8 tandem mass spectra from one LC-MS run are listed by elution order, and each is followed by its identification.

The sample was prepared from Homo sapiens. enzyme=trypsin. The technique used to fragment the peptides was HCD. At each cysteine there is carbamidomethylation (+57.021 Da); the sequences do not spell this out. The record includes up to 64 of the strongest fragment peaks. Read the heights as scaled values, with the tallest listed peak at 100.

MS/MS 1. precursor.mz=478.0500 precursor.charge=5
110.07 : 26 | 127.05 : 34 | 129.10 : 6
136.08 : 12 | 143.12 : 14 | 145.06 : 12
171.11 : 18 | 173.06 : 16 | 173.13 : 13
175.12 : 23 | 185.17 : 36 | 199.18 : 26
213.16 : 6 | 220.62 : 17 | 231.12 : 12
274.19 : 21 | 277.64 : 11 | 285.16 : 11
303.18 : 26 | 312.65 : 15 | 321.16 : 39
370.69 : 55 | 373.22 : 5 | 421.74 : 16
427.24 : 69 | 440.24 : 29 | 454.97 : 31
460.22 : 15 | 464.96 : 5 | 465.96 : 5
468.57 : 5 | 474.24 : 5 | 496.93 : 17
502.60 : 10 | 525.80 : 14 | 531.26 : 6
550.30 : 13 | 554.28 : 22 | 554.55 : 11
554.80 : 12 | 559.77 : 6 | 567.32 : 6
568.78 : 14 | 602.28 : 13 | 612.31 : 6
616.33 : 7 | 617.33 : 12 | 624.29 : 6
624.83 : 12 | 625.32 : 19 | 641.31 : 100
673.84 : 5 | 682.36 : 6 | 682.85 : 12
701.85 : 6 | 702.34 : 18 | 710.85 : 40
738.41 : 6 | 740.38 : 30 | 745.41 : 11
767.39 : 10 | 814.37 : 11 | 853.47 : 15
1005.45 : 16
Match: GDDAREAVKHGLNGILVSNHGAR
Confidence in the match: high, 90%
Protein's organism: Homo sapiens | Observed mass: 2385.214 Da
Peaks accounted for:
110.07 : 26 <H immonium> | 127.05 : 34 <n/a> | 129.10 : 6 <n/a>
136.08 : 12 <n/a> | 143.12 : 14 <int AV-28> | 145.06 : 12 <a2>
171.11 : 18 <int AV> | 173.06 : 16 <b2> | 173.13 : 13 <n/a>
175.12 : 23 <y1> | 185.17 : 36 <int LV-28> | 199.18 : 26 <n/a>
213.16 : 6 <int LV> | 220.62 : 17 <y4(2+)> | 231.12 : 12 <n/a>
274.19 : 21 <n/a> | 277.64 : 11 <y5(2+)> | 285.16 : 11 <int GLN>
303.18 : 26 <y3> | 312.65 : 15 <y6-17(2+)> | 321.16 : 39 <y6(2+)>
370.69 : 55 <y7(2+)> | 373.22 : 5 <n/a> | 421.74 : 16 <n/a>
427.24 : 69 <y8(2+)> | 440.24 : 29 <y4> | 454.97 : 31 <n/a>
460.22 : 15 <n/a> | 464.96 : 5 <n/a> | 465.96 : 5 <n/a>
468.57 : 5 <n/a> | 474.24 : 5 <b14(3+)> | 496.93 : 17 <n/a>
502.60 : 10 <n/a> | 525.80 : 14 <n/a> | 531.26 : 6 <b10-18(2+)>
550.30 : 13 <n/a> | 554.28 : 22 <y5> | 554.55 : 11 <n/a>
554.80 : 12 <n/a> | 559.77 : 6 <b11-18(2+)> | 567.32 : 6 <n/a>
568.78 : 14 <b11(2+)> | 602.28 : 13 <n/a> | 612.31 : 6 <n/a>
616.33 : 7 <n/a> | 617.33 : 12 <n/a> | 624.29 : 6 <y6-17>
624.83 : 12 <n/a> | 625.32 : 19 <b12(2+)> | 641.31 : 100 <y6>
673.84 : 5 <n/a> | 682.36 : 6 <n/a> | 682.85 : 12 <n/a>
701.85 : 6 <b14-18(2+)> | 702.34 : 18 <b14-17(2+)> | 710.85 : 40 <b14(2+)>
738.41 : 6 <n/a> | 740.38 : 30 <y7> | 745.41 : 11 <n/a>
767.39 : 10 <b15(2+)> | 814.37 : 11 <b8> | 853.47 : 15 <y8>
1005.45 : 16 <n/a>

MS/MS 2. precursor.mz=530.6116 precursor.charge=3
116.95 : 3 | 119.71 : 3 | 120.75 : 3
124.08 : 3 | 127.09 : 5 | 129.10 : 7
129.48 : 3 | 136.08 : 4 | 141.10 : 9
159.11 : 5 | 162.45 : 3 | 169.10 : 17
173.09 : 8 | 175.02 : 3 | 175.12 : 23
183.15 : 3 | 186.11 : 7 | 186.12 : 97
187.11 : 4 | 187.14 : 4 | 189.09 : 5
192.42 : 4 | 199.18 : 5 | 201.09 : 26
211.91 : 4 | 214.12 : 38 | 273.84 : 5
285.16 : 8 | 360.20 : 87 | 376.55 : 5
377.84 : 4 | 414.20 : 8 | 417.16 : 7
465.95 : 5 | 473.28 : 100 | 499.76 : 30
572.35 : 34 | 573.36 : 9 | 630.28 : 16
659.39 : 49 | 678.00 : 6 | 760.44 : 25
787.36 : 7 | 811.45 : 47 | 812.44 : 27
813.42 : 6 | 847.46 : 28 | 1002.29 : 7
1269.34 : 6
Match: NVAETDLSTSVLGQR
Confidence in the match: very high, 99%
Protein's organism: Homo sapiens | Observed mass: 1588.813 Da
Peaks accounted for:
116.95 : 3 <n/a> | 119.71 : 3 <n/a> | 120.75 : 3 <n/a>
124.08 : 3 <n/a> | 127.09 : 5 <n/a> | 129.10 : 7 <n/a>
129.48 : 3 <n/a> | 136.08 : 4 <n/a> | 141.10 : 9 <n/a>
159.11 : 5 <int SV-28> | 162.45 : 3 <n/a> | 169.10 : 17 <int SV-18>
173.09 : 8 <int AE-28> | 175.02 : 3 <n/a> | 175.12 : 23 <y1>
183.15 : 3 <n/a> | 186.11 : 7 <n/a> | 186.12 : 97 <a2>
187.11 : 4 <int SV> | 187.14 : 4 <n/a> | 189.09 : 5 <int ST>
192.42 : 4 <n/a> | 199.18 : 5 <n/a> | 201.09 : 26 <int AE>
211.91 : 4 <n/a> | 214.12 : 38 <b2> | 273.84 : 5 <n/a>
285.16 : 8 <b3> | 360.20 : 87 <y3> | 376.55 : 5 <n/a>
377.84 : 4 <n/a> | 414.20 : 8 <b4> | 417.16 : 7 <n/a>
465.95 : 5 <n/a> | 473.28 : 100 <y4> | 499.76 : 30 <n/a>
572.35 : 34 <y5> | 573.36 : 9 <n/a> | 630.28 : 16 <b6>
659.39 : 49 <y6> | 678.00 : 6 <n/a> | 760.44 : 25 <y7>
787.36 : 7 <n/a> | 811.45 : 47 <n/a> | 812.44 : 27 <n/a>
813.42 : 6 <n/a> | 847.46 : 28 <y8> | 1002.29 : 7 <n/a>
1269.34 : 6 <n/a>

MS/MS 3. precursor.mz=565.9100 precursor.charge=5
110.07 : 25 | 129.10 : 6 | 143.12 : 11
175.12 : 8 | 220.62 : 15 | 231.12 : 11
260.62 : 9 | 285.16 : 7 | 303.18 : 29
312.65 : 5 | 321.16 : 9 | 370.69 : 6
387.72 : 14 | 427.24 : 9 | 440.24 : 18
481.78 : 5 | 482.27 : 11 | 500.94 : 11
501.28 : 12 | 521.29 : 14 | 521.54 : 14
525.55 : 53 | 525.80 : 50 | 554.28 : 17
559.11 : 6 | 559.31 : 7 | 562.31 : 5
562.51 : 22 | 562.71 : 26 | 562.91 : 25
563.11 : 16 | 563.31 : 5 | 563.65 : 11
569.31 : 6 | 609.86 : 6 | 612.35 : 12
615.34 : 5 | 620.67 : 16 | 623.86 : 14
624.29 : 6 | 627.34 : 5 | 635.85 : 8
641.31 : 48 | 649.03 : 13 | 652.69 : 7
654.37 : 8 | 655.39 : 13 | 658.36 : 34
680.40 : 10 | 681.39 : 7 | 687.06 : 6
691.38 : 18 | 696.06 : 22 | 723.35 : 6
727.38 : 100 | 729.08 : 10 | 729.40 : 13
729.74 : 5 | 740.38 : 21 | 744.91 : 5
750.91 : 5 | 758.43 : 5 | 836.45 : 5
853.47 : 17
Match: GILRGDDAREAVKHGLNGILVSNHGAR
Confidence in the match: high, 90%
Protein's organism: Homo sapiens | Observed mass: 2824.514 Da
Peaks accounted for:
110.07 : 25 <H immonium> | 129.10 : 6 <n/a> | 143.12 : 11 <a2>
175.12 : 8 <y1> | 220.62 : 15 <y4(2+)> | 231.12 : 11 <n/a>
260.62 : 9 <n/a> | 285.16 : 7 <int GLN> | 303.18 : 29 <y3>
312.65 : 5 <y6-17(2+)> | 321.16 : 9 <y6(2+)> | 370.69 : 6 <y7(2+)>
387.72 : 14 <n/a> | 427.24 : 9 <y8(2+)> | 440.24 : 18 <y4>
481.78 : 5 <n/a> | 482.27 : 11 <y14(3+)> | 500.94 : 11 <n/a>
501.28 : 12 <n/a> | 521.29 : 14 <n/a> | 521.54 : 14 <n/a>
525.55 : 53 <n/a> | 525.80 : 50 <n/a> | 554.28 : 17 <y5>
559.11 : 6 <n/a> | 559.31 : 7 <n/a> | 562.31 : 5 <precursor-18(5+)>
562.51 : 22 <precursor-17(5+)> | 562.71 : 26 <precursor-17(5+)+i> | 562.91 : 25 <precursor-17(5+)+2i>
563.11 : 16 <precursor-17(5+)+3i> | 563.31 : 5 <n/a> | 563.65 : 11 <b16(3+)>
569.31 : 6 <y11(2+)> | 609.86 : 6 <n/a> | 612.35 : 12 <b6>
615.34 : 5 <n/a> | 620.67 : 16 <b18(3+)> | 623.86 : 14 <n/a>
624.29 : 6 <y6-17> | 627.34 : 5 <b12(2+)> | 635.85 : 8 <n/a>
641.31 : 48 <y6> | 649.03 : 13 <n/a> | 652.69 : 7 <n/a>
654.37 : 8 <y13(2+)> | 655.39 : 13 <n/a> | 658.36 : 34 <b19(3+)>
680.40 : 10 <n/a> | 681.39 : 7 <n/a> | 687.06 : 6 <n/a>
691.38 : 18 <b13(2+)> | 696.06 : 22 <b20(3+)> | 723.35 : 6 <y7-17>
727.38 : 100 <b7> | 729.08 : 10 <b21(3+)> | 729.40 : 13 <n/a>
729.74 : 5 <n/a> | 740.38 : 21 <y7> | 744.91 : 5 <n/a>
750.91 : 5 <b14-18(2+)> | 758.43 : 5 <n/a> | 836.45 : 5 <y8-17>
853.47 : 17 <y8>

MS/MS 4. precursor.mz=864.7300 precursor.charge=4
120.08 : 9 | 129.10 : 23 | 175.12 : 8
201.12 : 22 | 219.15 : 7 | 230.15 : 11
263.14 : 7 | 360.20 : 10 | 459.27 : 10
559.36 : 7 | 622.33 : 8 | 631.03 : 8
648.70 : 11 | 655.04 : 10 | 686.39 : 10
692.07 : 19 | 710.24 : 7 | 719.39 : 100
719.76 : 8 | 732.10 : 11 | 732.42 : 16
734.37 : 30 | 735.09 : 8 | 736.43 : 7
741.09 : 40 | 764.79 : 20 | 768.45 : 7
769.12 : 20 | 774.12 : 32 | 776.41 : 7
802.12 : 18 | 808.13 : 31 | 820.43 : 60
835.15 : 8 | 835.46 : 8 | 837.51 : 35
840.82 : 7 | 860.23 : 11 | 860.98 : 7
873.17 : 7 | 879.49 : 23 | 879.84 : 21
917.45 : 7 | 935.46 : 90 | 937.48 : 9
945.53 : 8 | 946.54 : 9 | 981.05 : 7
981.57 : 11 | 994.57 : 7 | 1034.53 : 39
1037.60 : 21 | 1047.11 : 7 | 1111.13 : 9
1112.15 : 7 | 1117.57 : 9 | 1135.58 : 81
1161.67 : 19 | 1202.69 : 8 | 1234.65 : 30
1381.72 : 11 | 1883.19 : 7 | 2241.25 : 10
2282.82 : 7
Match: EVTKKLVRQAEKMGYKAIFVTVDTPYLGNR as its M+1 isotope
Confidence in the match: high, 90%
Protein's organism: Homo sapiens | Observed mass: 3454.891 Da (M+1 peak)
Peaks accounted for:
120.08 : 9 <F immonium> | 129.10 : 23 <n/a> | 175.12 : 8 <y1>
201.12 : 22 <a2> | 219.15 : 7 <n/a> | 230.15 : 11 <int TK>
263.14 : 7 <n/a> | 360.20 : 10 <y6(2+)> | 459.27 : 10 <y4>
559.36 : 7 <n/a> | 622.33 : 8 <y5> | 631.03 : 8 <n/a>
648.70 : 11 <n/a> | 655.04 : 10 <n/a> | 686.39 : 10 <n/a>
692.07 : 19 <b18(3+)> | 710.24 : 7 <n/a> | 719.39 : 100 <y6>
719.76 : 8 <n/a> | 732.10 : 11 <n/a> | 732.42 : 16 <n/a>
734.37 : 30 <n/a> | 735.09 : 8 <n/a> | 736.43 : 7 <n/a>
741.09 : 40 <b19(3+)> | 764.79 : 20 <n/a> | 768.45 : 7 <n/a>
769.12 : 20 <n/a> | 774.12 : 32 <b20(3+)> | 776.41 : 7 <n/a>
802.12 : 18 <n/a> | 808.13 : 31 <n/a> | 820.43 : 60 <y7>
835.15 : 8 <n/a> | 835.46 : 8 <n/a> | 837.51 : 35 <n/a>
840.82 : 7 <b22(3+)> | 860.23 : 11 <precursor-17(4+)> | 860.98 : 7 <n/a>
873.17 : 7 <n/a> | 879.49 : 23 <n/a> | 879.84 : 21 <n/a>
917.45 : 7 <y8-18> | 935.46 : 90 <y8> | 937.48 : 9 <n/a>
945.53 : 8 <b16(2+)> | 946.54 : 9 <n/a> | 981.05 : 7 <b17(2+)>
981.57 : 11 <n/a> | 994.57 : 7 <n/a> | 1034.53 : 39 <y9>
1037.60 : 21 <b18(2+)> | 1047.11 : 7 <n/a> | 1111.13 : 9 <b19(2+)>
1112.15 : 7 <n/a> | 1117.57 : 9 <y10-18> | 1135.58 : 81 <y10>
1161.67 : 19 <n/a> | 1202.69 : 8 <b21-17(2+)> | 1234.65 : 30 <y11>
1381.72 : 11 <y12> | 1883.19 : 7 <n/a> | 2241.25 : 10 <n/a>
2282.82 : 7 <n/a>

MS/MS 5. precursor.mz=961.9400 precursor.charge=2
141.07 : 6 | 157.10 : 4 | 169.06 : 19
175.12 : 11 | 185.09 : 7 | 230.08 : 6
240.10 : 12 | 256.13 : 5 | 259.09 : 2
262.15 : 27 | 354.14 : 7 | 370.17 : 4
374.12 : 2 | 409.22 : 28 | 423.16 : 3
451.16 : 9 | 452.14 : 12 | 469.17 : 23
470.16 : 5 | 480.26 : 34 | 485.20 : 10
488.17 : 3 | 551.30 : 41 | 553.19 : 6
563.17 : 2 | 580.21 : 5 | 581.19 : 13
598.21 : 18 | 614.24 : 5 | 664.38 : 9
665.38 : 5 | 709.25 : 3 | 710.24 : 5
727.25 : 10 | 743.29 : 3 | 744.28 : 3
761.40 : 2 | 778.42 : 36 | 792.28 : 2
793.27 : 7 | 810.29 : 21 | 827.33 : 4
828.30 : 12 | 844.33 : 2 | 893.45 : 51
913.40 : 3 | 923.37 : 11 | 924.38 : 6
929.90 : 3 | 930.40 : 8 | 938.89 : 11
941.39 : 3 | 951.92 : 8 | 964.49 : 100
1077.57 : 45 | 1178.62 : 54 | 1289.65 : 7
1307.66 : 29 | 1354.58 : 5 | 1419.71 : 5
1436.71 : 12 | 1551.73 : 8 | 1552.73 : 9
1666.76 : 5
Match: [+42.0106]-SGANDEETLADNIAAFSR
Confidence in the match: very high, 99%
Protein's organism: Homo sapiens | Observed mass: 1921.865 Da
Peaks accounted for:
141.07 : 6 <n/a> | 157.10 : 4 <n/a> | 169.06 : 19 <b2-18>
175.12 : 11 <y1> | 185.09 : 7 <n/a> | 230.08 : 6 <int ND>
240.10 : 12 <b3-18> | 256.13 : 5 <n/a> | 259.09 : 2 <int EE>
262.15 : 27 <y2> | 354.14 : 7 <b4-18> | 370.17 : 4 <n/a>
374.12 : 2 <int DEE> | 409.22 : 28 <y3> | 423.16 : 3 <n/a>
451.16 : 9 <n/a> | 452.14 : 12 <n/a> | 469.17 : 23 <b5-18>
470.16 : 5 <n/a> | 480.26 : 34 <y4> | 485.20 : 10 <n/a>
488.17 : 3 <int NDEE> | 551.30 : 41 <y5> | 553.19 : 6 <n/a>
563.17 : 2 <n/a> | 580.21 : 5 <n/a> | 581.19 : 13 <n/a>
598.21 : 18 <b6-18> | 614.24 : 5 <n/a> | 664.38 : 9 <y6>
665.38 : 5 <n/a> | 709.25 : 3 <n/a> | 710.24 : 5 <n/a>
727.25 : 10 <b7-18> | 743.29 : 3 <n/a> | 744.28 : 3 <n/a>
761.40 : 2 <y7-17> | 778.42 : 36 <y7> | 792.28 : 2 <n/a>
793.27 : 7 <n/a> | 810.29 : 21 <n/a> | 827.33 : 4 <n/a>
828.30 : 12 <b8-18> | 844.33 : 2 <n/a> | 893.45 : 51 <y8>
913.40 : 3 <n/a> | 923.37 : 11 <n/a> | 924.38 : 6 <n/a>
929.90 : 3 <n/a> | 930.40 : 8 <n/a> | 938.89 : 11 <n/a>
941.39 : 3 <b9-18> | 951.92 : 8 <n/a> | 964.49 : 100 <y9>
1077.57 : 45 <y10> | 1178.62 : 54 <y11> | 1289.65 : 7 <y12-18>
1307.66 : 29 <y12> | 1354.58 : 5 <b13-18> | 1419.71 : 5 <n/a>
1436.71 : 12 <y13> | 1551.73 : 8 <y14> | 1552.73 : 9 <y14+i>
1666.76 : 5 <n/a>

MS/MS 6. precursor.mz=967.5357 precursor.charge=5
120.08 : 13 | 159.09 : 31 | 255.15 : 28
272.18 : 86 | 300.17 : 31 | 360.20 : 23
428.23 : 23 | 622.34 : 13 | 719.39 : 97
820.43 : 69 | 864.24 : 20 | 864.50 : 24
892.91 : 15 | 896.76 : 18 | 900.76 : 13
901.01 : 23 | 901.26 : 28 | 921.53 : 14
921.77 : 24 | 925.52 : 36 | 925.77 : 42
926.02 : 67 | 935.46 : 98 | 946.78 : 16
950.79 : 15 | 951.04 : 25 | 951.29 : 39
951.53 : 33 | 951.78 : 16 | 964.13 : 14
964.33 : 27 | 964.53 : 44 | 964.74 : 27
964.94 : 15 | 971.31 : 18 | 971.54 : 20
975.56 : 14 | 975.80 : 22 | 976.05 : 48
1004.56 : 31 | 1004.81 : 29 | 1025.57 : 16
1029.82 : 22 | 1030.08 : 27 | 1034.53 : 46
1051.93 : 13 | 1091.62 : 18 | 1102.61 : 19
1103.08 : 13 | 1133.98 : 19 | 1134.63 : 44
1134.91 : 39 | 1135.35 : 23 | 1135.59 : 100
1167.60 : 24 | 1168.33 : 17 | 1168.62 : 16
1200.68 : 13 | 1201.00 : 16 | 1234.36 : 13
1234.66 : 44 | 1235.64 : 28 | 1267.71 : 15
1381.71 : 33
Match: WLQLYIYKDREVTKKLVRQAEKMGYKAIFVTVDTPYLGNR
Confidence in the match: high, 90%
Protein's organism: Homo sapiens | Observed mass: 4832.642 Da
Peaks accounted for:
120.08 : 13 <F immonium> | 159.09 : 31 <W immonium> | 255.15 : 28 <n/a>
272.18 : 86 <a2> | 300.17 : 31 <b2> | 360.20 : 23 <y6(2+)>
428.23 : 23 <b3> | 622.34 : 13 <y5> | 719.39 : 97 <y6>
820.43 : 69 <y7> | 864.24 : 20 <n/a> | 864.50 : 24 <n/a>
892.91 : 15 <n/a> | 896.76 : 18 <n/a> | 900.76 : 13 <n/a>
901.01 : 23 <n/a> | 901.26 : 28 <n/a> | 921.53 : 14 <n/a>
921.77 : 24 <n/a> | 925.52 : 36 <n/a> | 925.77 : 42 <n/a>
926.02 : 67 <n/a> | 935.46 : 98 <y8> | 946.78 : 16 <n/a>
950.79 : 15 <n/a> | 951.04 : 25 <n/a> | 951.29 : 39 <n/a>
951.53 : 33 <n/a> | 951.78 : 16 <n/a> | 964.13 : 14 <precursor-17(5+)>
964.33 : 27 <precursor-17(5+)+i> | 964.53 : 44 <precursor-17(5+)+2i> | 964.74 : 27 <precursor-17(5+)+3i>
964.94 : 15 <n/a> | 971.31 : 18 <n/a> | 971.54 : 20 <n/a>
975.56 : 14 <n/a> | 975.80 : 22 <n/a> | 976.05 : 48 <n/a>
1004.56 : 31 <n/a> | 1004.81 : 29 <n/a> | 1025.57 : 16 <n/a>
1029.82 : 22 <n/a> | 1030.08 : 27 <n/a> | 1034.53 : 46 <y9>
1051.93 : 13 <n/a> | 1091.62 : 18 <n/a> | 1102.61 : 19 <n/a>
1103.08 : 13 <n/a> | 1133.98 : 19 <n/a> | 1134.63 : 44 <n/a>
1134.91 : 39 <n/a> | 1135.35 : 23 <n/a> | 1135.59 : 100 <y10>
1167.60 : 24 <n/a> | 1168.33 : 17 <n/a> | 1168.62 : 16 <n/a>
1200.68 : 13 <b29(3+)> | 1201.00 : 16 <n/a> | 1234.36 : 13 <n/a>
1234.66 : 44 <y11> | 1235.64 : 28 <n/a> | 1267.71 : 15 <n/a>
1381.71 : 33 <y12>

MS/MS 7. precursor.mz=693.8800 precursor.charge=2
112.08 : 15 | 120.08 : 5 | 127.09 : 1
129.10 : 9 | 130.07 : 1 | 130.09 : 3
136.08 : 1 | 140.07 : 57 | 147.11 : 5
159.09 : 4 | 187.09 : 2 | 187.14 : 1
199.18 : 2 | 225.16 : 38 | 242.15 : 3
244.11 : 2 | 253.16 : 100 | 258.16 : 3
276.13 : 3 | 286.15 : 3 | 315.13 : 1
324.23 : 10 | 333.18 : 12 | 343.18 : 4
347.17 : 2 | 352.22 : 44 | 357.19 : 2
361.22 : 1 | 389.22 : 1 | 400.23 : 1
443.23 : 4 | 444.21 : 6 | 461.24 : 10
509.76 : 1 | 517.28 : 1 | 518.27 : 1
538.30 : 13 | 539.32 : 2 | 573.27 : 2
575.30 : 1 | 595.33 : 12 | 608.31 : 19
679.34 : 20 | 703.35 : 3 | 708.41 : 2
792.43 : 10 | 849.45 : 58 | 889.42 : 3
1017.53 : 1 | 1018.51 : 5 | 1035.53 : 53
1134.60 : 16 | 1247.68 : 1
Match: [+42.0106]-PIVWGLAFQGEK
Confidence in the match: very high, 99%
Protein's organism: Homo sapiens | Observed mass: 1385.745 Da
Peaks accounted for:
112.08 : 15 <a1> | 120.08 : 5 <F immonium> | 127.09 : 1 <n/a>
129.10 : 9 <y1-18> | 130.07 : 1 <n/a> | 130.09 : 3 <y1-17>
136.08 : 1 <n/a> | 140.07 : 57 <b1> | 147.11 : 5 <y1>
159.09 : 4 <W immonium> | 187.09 : 2 <n/a> | 187.14 : 1 <n/a>
199.18 : 2 <n/a> | 225.16 : 38 <a2> | 242.15 : 3 <int GLA>
244.11 : 2 <int WG> | 253.16 : 100 <b2> | 258.16 : 3 <int VW-28>
276.13 : 3 <int FQ> | 286.15 : 3 <int VW> | 315.13 : 1 <int QGE>
324.23 : 10 <a3> | 333.18 : 12 <y3> | 343.18 : 4 <int VWG>
347.17 : 2 <int AFQ> | 352.22 : 44 <b3> | 357.19 : 2 <int WGL>
361.22 : 1 <n/a> | 389.22 : 1 <int GLAF> | 400.23 : 1 <n/a>
443.23 : 4 <y4-18> | 444.21 : 6 <y4-17> | 461.24 : 10 <y4>
509.76 : 1 <y9-17(2+)> | 517.28 : 1 <n/a> | 518.27 : 1 <y9(2+)>
538.30 : 13 <b4> | 539.32 : 2 <n/a> | 573.27 : 2 <n/a>
575.30 : 1 <n/a> | 595.33 : 12 <b5> | 608.31 : 19 <y5>
679.34 : 20 <y6> | 703.35 : 3 <n/a> | 708.41 : 2 <b6>
792.43 : 10 <y7> | 849.45 : 58 <y8> | 889.42 : 3 <n/a>
1017.53 : 1 <n/a> | 1018.51 : 5 <y9-17> | 1035.53 : 53 <y9>
1134.60 : 16 <y10> | 1247.68 : 1 <y11>

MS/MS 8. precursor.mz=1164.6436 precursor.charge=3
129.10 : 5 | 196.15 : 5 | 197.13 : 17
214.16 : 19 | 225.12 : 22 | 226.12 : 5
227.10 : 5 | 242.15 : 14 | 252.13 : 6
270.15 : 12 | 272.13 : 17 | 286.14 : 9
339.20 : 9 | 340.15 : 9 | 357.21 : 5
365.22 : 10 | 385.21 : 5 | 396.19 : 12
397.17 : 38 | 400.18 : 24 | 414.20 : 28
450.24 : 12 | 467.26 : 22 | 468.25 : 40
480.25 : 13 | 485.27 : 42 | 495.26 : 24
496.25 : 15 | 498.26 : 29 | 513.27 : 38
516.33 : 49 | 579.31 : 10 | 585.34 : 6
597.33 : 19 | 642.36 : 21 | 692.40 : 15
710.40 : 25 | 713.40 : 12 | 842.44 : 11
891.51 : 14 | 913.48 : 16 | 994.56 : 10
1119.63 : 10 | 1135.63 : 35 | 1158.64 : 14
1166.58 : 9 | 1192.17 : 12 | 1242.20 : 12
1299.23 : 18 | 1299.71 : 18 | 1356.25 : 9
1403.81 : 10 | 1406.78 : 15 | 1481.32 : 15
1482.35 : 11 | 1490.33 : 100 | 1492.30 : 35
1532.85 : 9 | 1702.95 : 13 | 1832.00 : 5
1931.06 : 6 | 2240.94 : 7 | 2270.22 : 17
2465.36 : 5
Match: QLDGVPATIDVLPEIVEAVEGKVEVFLDGGVRK
Confidence in the match: high, 90%
Protein's organism: Homo sapiens | Observed mass: 3490.909 Da
Peaks accounted for:
129.10 : 5 <y1-18> | 196.15 : 5 <n/a> | 197.13 : 17 <int VP>
214.16 : 19 <a2> | 225.12 : 22 <b2-17> | 226.12 : 5 <n/a>
227.10 : 5 <int PE> | 242.15 : 14 <b2> | 252.13 : 6 <int PAT-18>
270.15 : 12 <int PAT> | 272.13 : 17 <int DGV> | 286.14 : 9 <int LDG>
339.20 : 9 <int KVE-18> | 340.15 : 9 <b3-17> | 357.21 : 5 <int KVE>
365.22 : 10 <n/a> | 385.21 : 5 <int LDGV> | 396.19 : 12 <b4-18>
397.17 : 38 <b4-17> | 400.18 : 24 <n/a> | 414.20 : 28 <b4>
450.24 : 12 <n/a> | 467.26 : 22 <n/a> | 468.25 : 40 <n/a>
480.25 : 13 <n/a> | 485.27 : 42 <a5> | 495.26 : 24 <b5-18>
496.25 : 15 <b5-17> | 498.26 : 29 <int PATID> | 513.27 : 38 <b5>
516.33 : 49 <y5> | 579.31 : 10 <n/a> | 585.34 : 6 <n/a>
597.33 : 19 <int PATIDV> | 642.36 : 21 <n/a> | 692.40 : 15 <n/a>
710.40 : 25 <n/a> | 713.40 : 12 <n/a> | 842.44 : 11 <n/a>
891.51 : 14 <y8> | 913.48 : 16 <n/a> | 994.56 : 10 <n/a>
1119.63 : 10 <y10> | 1135.63 : 35 <y21(2+)> | 1158.64 : 14 <precursor-18(3+)>
1166.58 : 9 <n/a> | 1192.17 : 12 <y22(2+)> | 1242.20 : 12 <n/a>
1299.23 : 18 <y24(2+)> | 1299.71 : 18 <n/a> | 1356.25 : 9 <n/a>
1403.81 : 10 <y13> | 1406.78 : 15 <n/a> | 1481.32 : 15 <y28-18(2+)>
1482.35 : 11 <n/a> | 1490.33 : 100 <y28(2+)> | 1492.30 : 35 <n/a>
1532.85 : 9 <y14> | 1702.95 : 13 <y16> | 1832.00 : 5 <y17>
1931.06 : 6 <y18> | 2240.94 : 7 <n/a> | 2270.22 : 17 <y21>
2465.36 : 5 <y23-17>